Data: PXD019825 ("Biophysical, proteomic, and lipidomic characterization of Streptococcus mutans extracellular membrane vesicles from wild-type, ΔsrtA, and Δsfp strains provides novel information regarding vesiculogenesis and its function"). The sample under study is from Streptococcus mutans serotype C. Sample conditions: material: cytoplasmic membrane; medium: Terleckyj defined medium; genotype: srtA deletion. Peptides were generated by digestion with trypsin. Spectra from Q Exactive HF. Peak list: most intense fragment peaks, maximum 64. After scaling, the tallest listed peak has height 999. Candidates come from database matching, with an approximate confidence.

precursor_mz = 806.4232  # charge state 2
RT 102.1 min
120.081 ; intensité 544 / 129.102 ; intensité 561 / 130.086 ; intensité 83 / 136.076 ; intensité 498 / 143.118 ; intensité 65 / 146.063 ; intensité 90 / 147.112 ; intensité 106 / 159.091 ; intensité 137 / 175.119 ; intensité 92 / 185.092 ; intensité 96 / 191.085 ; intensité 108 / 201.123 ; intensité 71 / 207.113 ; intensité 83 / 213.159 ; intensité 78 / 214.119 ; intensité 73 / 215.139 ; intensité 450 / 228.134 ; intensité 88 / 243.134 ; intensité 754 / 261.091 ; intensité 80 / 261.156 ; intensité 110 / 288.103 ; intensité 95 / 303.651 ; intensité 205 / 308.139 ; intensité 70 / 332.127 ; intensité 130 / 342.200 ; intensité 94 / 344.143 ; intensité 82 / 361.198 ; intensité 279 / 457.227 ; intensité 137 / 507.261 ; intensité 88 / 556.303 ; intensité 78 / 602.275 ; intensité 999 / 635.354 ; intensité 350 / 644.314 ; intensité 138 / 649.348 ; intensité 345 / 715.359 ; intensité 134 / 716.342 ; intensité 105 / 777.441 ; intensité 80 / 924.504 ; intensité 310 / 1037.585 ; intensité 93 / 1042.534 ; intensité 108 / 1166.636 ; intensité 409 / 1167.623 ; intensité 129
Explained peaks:
147.112  y1 +K
261.156  y2 +N
602.275  y5 +PDE
715.359  y6 +I
1042.534  y9 +DLV
243.134  b2 +LE
342.200  b3 +V
457.227  b4 +D
129.102  y1-18
130.086  y1-17
215.139  a2
344.143  int EVD
Candidates, best first:
* LEVDLDLVIPDENK - 90%
Mass error: -5.3 ppm
From protein: UvrABC system protein A (uvrA, P72481)
Organism: Streptococcus mutans
Precursor neutral mass: 1610.832 Da
Residues whose order the peaks leave open: L1-E2, D6-V8, P10-E12
Probable second peptide in the scan: EMAIELFKPFVMR (2+), giving y1 175.119, b2 261.091, b3 332.127, y5 649.348, y6 777.441, y7 924.504, y8 1037.585, y9 1166.636